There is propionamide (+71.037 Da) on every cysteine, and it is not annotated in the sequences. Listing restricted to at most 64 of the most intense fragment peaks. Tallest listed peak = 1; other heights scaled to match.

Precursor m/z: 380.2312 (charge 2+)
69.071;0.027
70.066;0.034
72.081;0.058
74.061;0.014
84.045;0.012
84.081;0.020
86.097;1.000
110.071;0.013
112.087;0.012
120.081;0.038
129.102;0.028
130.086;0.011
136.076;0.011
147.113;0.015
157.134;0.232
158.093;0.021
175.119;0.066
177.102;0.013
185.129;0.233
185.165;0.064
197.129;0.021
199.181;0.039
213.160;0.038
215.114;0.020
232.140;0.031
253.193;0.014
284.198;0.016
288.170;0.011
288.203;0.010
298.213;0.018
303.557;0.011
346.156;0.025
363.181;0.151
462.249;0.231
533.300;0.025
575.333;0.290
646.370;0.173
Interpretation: IAIVMGR (firm)
PTMs: none
Error: +0.7 ppm
Explained intensity: 88%
Bonds covered: 6 of 6
Taxon: Bos taurus
Order not shown by the fragments: none
Peak annotations:
69.071;0.027 <unassigned>
70.066;0.034 <unassigned>
72.081;0.058 <Imm-V>
74.061;0.014 <unassigned>
84.045;0.012 <unassigned>
84.081;0.020 <unassigned>
86.097;1.000 <Imm-L/I>
110.071;0.013 <unassigned>
112.087;0.012 <Imm-R-17>
120.081;0.038 <unassigned>
129.102;0.028 <unassigned>
130.086;0.011 <unassigned>
136.076;0.011 <unassigned>
147.113;0.015 <unassigned>
157.134;0.232 <a2>
158.093;0.021 <y1-17>
175.119;0.066 <y1>
177.102;0.013 <unassigned>
185.129;0.233 <b2>
185.165;0.064 <internal-IV-28>
197.129;0.021 <unassigned>
199.181;0.039 <unassigned>
213.160;0.038 <internal-IV>
215.114;0.020 <y2-17>
232.140;0.031 <y2>
253.193;0.014 <unassigned>
284.198;0.016 <internal-AIV>
288.170;0.011 <y5^2>
288.203;0.010 <unassigned>
298.213;0.018 <b3>
303.557;0.011 <unassigned>
346.156;0.025 <y3-17>
363.181;0.151 <y3>
462.249;0.231 <y4>
533.300;0.025 <unassigned>
575.333;0.290 <y5>
646.370;0.173 <y6>

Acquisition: Species: Bos taurus. Sample details: strain: German Holstein; material: kidney cortex and medulla; medium: total mixed ration, 15% crude protein. Protease for the digest: trypsin. Acquisition was done on Q Exactive HF.